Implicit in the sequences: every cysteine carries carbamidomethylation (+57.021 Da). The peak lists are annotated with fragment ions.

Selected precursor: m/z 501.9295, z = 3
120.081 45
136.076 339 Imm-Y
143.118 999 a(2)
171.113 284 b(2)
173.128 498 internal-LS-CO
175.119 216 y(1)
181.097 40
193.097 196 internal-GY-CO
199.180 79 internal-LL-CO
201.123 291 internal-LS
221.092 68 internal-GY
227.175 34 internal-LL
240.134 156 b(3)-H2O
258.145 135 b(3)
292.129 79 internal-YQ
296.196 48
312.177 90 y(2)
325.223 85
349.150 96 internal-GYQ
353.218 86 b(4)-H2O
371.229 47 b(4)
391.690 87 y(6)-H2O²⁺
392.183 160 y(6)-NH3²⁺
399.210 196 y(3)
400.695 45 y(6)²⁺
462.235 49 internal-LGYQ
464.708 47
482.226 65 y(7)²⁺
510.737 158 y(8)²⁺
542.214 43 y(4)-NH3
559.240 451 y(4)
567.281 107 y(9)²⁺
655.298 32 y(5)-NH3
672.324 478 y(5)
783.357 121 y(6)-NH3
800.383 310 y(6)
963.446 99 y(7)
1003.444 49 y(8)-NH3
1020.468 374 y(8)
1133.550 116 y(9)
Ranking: {"GLSLLGYQLCSHR": "99%"}
Modified residues: only the fixed ones
Share of listed intensity explained: 96%
Cleavages seen: 11 of 12
Observed mass: 1502.767 Da
Order not fixed by the main ion series: G1-L2

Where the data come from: Sample conditions: run type: standard. Fragmentation used: HCD. The peptides are synthetic standards.